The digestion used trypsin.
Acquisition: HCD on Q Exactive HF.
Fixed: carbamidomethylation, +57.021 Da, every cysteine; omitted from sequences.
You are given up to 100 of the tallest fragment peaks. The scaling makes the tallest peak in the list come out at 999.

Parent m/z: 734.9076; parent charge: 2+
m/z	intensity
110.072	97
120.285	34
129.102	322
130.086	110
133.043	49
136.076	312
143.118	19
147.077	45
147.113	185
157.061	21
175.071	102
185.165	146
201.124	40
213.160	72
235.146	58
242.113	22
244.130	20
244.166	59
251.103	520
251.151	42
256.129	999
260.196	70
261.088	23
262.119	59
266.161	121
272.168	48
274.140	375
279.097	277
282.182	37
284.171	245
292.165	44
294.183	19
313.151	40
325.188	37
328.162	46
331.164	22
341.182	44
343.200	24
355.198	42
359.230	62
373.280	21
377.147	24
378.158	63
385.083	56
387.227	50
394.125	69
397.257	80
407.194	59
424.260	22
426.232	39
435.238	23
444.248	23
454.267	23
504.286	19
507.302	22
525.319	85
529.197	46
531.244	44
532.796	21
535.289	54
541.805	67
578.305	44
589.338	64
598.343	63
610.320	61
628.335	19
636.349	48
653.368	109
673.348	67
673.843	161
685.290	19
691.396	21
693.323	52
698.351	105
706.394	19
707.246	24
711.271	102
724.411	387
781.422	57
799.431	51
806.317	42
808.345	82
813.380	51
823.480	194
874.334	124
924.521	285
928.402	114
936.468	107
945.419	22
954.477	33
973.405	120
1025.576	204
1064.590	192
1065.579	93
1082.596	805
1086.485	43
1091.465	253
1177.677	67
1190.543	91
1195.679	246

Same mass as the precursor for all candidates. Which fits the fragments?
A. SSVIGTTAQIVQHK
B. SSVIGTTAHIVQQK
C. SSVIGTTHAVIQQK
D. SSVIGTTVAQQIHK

D (SSVIGTTVAQQIHK).

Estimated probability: 99%
Annotated peaks: 147.113 [y1] | 284.171 [y2] | 397.257 [y3] | 525.319 [y4] | 653.368 [y5] | 724.411 [y6] | 823.480 [y7] | 924.521 [y8] | 1025.576 [y9] | 1082.596 [y10] | 541.805 [y10²⁺] | 1195.679 [y11] | 598.343 [y11²⁺] | 691.396 [y13²⁺] | 175.071 [b2] | 274.140 [b3] | 387.227 [b4] | 444.248 [b5] | 129.102 [y1-H2O] | 130.086 [y1-NH3] | 266.161 [y2-H2O] | 507.302 [y4-H2O] | 636.349 [y5-NH3] | 504.286 [y9-H2O²⁺] | 1064.590 [y10-H2O] | 1065.579 [y10-NH3] | 532.796 [y10-H2O²⁺] | 1177.677 [y11-H2O] | 589.338 [y11-H2O²⁺] | 157.061 [b2-H2O] | 256.129 [b3-H2O] | 426.232 [b5-H2O] | 628.335 [b7-H2O] | 147.077 [a2] | 359.230 [a4] | 185.165 [VI-CO internal] | 201.124 [TV internal] | 213.160 [VI internal] | 251.151 [IH internal] | 328.162 [AQQ internal] | 110.072 [imm H]